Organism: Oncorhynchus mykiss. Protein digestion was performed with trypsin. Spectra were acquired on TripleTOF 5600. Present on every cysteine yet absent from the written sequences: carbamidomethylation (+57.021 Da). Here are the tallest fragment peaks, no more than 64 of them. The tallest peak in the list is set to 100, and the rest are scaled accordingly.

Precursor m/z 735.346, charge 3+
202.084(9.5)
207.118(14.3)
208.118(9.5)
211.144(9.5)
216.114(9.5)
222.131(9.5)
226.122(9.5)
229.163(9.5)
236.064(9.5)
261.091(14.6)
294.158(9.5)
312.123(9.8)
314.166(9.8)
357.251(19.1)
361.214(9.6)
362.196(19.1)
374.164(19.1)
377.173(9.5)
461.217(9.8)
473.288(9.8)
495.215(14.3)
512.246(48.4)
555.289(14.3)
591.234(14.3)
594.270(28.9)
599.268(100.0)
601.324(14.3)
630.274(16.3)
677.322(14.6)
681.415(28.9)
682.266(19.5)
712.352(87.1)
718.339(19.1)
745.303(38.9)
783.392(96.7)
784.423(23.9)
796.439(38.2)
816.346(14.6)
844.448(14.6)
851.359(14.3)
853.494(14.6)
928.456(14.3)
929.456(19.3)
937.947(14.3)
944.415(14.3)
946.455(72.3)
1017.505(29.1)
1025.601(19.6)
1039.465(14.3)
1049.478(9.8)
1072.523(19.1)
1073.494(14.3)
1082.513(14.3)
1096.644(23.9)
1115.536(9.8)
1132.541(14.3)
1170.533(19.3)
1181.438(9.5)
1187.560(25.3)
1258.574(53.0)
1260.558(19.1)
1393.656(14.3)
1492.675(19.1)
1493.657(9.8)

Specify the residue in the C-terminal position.
R = arginine.

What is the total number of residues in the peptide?
It has 19 residues.

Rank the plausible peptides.
NSQISREEQDAYAISSYSR
Probability: 99%

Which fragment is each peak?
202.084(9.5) [b2]
207.118(14.3) [unassigned]
208.118(9.5) [unassigned]
211.144(9.5) [unassigned]
216.114(9.5) [unassigned]
222.131(9.5) [unassigned]
226.122(9.5) [unassigned]
229.163(9.5) [unassigned]
236.064(9.5) [unassigned]
261.091(14.6) [unassigned]
294.158(9.5) [unassigned]
312.123(9.8) [unassigned]
314.166(9.8) [unassigned]
357.251(19.1) [unassigned]
361.214(9.6) [unassigned]
362.196(19.1) [unassigned]
374.164(19.1) [unassigned]
377.173(9.5) [unassigned]
461.217(9.8) [unassigned]
473.288(9.8) [unassigned]
495.215(14.3) [y4-NH3]
512.246(48.4) [y4]
555.289(14.3) [unassigned]
591.234(14.3) [unassigned]
594.270(28.9) [b10++]
599.268(100.0) [y5]
601.324(14.3) [unassigned]
630.274(16.3) [unassigned]
677.322(14.6) [unassigned]
681.415(28.9) [unassigned]
682.266(19.5) [unassigned]
712.352(87.1) [y6]
718.339(19.1) [unassigned]
745.303(38.9) [unassigned]
783.392(96.7) [y7]
784.423(23.9) [unassigned]
796.439(38.2) [unassigned]
816.346(14.6) [unassigned]
844.448(14.6) [unassigned]
851.359(14.3) [unassigned]
853.494(14.6) [unassigned]
928.456(14.3) [y8-H2O]
929.456(19.3) [unassigned]
937.947(14.3) [y16++]
944.415(14.3) [unassigned]
946.455(72.3) [y8]
1017.505(29.1) [y9]
1025.601(19.6) [unassigned]
1039.465(14.3) [unassigned]
1049.478(9.8) [unassigned]
1072.523(19.1) [b9]
1073.494(14.3) [unassigned]
1082.513(14.3) [unassigned]
1096.644(23.9) [unassigned]
1115.536(9.8) [unassigned]
1132.541(14.3) [y10]
1170.533(19.3) [unassigned]
1181.438(9.5) [unassigned]
1187.560(25.3) [unassigned]
1258.574(53.0) [b11]
1260.558(19.1) [unassigned]
1393.656(14.3) [unassigned]
1492.675(19.1) [b13]
1493.657(9.8) [unassigned]

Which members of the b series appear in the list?
b2, b9, b10, b11 and b13.

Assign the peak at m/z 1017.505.
What appears at m/z 1017.505 is y9, namely the last 9 residues (AYAISSYSR), charge 1+.

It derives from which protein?
acetyl-CoA C-acetyltransferase (acat1, A0A8C7RZ55), residues 210 to 228 (shared; other genes: 1).